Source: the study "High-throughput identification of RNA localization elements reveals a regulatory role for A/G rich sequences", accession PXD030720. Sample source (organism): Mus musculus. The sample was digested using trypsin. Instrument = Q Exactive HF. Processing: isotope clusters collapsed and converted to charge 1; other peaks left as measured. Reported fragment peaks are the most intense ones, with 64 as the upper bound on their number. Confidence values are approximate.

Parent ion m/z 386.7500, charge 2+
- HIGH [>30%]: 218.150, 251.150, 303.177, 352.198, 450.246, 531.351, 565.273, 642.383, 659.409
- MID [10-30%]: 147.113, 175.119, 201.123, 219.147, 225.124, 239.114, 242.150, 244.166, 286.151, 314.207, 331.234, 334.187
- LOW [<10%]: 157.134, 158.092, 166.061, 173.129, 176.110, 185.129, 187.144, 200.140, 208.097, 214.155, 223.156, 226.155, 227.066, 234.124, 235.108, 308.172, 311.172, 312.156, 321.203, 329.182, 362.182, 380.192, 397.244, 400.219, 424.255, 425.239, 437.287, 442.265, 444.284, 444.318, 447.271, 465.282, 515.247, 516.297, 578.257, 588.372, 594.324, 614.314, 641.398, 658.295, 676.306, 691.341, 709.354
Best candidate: LQSLLAK (confidence 0.99)
Precursor mass error: +0.0 ppm; Intensity explained: 46%; Bonds covered: 6 of 6; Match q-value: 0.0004; Source protein: Cytoplasmic dynein 1 light intermediate chain 1 (Dync1li1, Q8R1Q8); Organism: Mus musculus; Residues the ladder does not order: none
Fragment ions: y1 = 147.113, int. LA-CO = 157.134, int. LA = 185.129, y2-H2O = 200.140, y2-NH3 = 201.123, a2 = 214.155, y2 = 218.150, b2-NH3 = 225.124, b2 = 242.150, b3-H2O = 311.172, b3-NH3 = 312.156, y3-NH3 = 314.207, y6-H2O(2+) = 321.203, b3 = 329.182, y3 = 331.234, b4-H2O = 424.255, b4-NH3 = 425.239, b4 = 442.265, y4 = 444.318, y5 = 531.351, y6-H2O = 641.398, y6-NH3 = 642.383, y6 = 659.409